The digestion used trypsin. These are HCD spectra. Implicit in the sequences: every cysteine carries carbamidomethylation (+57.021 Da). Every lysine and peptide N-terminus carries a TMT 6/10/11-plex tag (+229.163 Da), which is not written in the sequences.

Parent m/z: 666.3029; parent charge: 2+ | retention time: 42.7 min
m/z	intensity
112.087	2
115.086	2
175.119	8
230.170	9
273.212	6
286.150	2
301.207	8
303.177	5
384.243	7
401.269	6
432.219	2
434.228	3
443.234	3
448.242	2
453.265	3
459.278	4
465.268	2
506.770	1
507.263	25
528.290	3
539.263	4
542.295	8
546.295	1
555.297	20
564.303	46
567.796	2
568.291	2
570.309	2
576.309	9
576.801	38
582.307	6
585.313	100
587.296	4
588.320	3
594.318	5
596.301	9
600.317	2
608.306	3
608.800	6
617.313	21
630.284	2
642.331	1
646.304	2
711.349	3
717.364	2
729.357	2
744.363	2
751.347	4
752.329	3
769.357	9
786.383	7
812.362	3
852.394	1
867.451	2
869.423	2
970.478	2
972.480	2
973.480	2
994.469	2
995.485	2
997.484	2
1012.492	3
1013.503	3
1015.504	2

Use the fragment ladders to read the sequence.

The precursor, m/z 666.3029 with charge state 2+, has neutral mass 1330.591 Da.

Reading from the C-terminal end, the y series starts at water plus a proton (19.018):
y1 175.119: +156.101 = R
y2 303.177: +128.058 = Q
y3 459.278: +156.101 = R
y4 588.320: +129.042 = E
y5 717.364: +129.044 = E
Delta (MH+ - last y): 614.23 = a stretch that the mass alone does not identify

b ladder from the N-terminus, baseline proton = 1.007:
b1 301.207: +300.200 = A with the terminal +229.16
b2 448.242: +147.035 = M(+15.99)

The complement of y 717.364 lies 167.00 from b 448.242: S(+79.97)

Record: peptide AM(ox)S(ph)EERQR, matched; mass 1330.590 Da, calculated.

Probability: 0.99
Fragment annotation:
112.087	imm(R-NH3)
175.119	y1
230.170	intact tag
273.212	a1
286.150	y2-NH3
301.207	b1
303.177	y2
384.243	b2-CH4SO
448.242	b2
459.278	y3
570.309	y4-H2O
588.320	y4
617.313	p-H3PO4²⁺
646.304	b4-H3PO4
717.364	y5
786.383	y6-H3PO4